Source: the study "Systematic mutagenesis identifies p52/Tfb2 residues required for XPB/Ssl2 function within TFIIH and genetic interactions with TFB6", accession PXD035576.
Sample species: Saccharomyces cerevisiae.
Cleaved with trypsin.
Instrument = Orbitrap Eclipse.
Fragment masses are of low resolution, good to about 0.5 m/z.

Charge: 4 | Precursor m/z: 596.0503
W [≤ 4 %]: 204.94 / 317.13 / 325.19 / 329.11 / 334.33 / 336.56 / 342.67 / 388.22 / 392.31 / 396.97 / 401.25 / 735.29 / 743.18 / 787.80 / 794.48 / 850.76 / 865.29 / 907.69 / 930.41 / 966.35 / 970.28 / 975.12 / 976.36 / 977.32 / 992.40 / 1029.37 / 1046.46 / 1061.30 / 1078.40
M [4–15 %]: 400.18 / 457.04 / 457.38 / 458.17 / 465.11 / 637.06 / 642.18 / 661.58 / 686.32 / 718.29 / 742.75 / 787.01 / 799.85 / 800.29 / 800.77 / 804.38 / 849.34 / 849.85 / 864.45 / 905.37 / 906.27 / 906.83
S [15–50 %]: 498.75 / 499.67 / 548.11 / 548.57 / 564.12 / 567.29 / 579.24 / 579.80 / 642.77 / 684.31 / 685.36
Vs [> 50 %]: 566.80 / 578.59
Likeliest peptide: KKPESSSNNVSDPNNVNIGPQR (near certain)
Mods: none; Molecular formula: C97H161N33O37; Theoretical neutral mass: 2380.1731 Da; Precursor mass error: -0.4 ppm; Matched intensity: 28%; Backbone bonds with an ion: 6 of 21; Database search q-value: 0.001; From protein: Nitrogen permease reactivator protein (NPR1, P22211); Taxon: Saccharomyces cerevisiae; Neutral mass: 2380.172 Da
Explained peaks:
400.18,y3
401.25,y3 iso1
457.04,y4
566.80,b16^3
637.06,b12^2
684.31,y6
685.36,y6 iso1
742.75,b14^2
799.85,b15^2
849.85,b16^2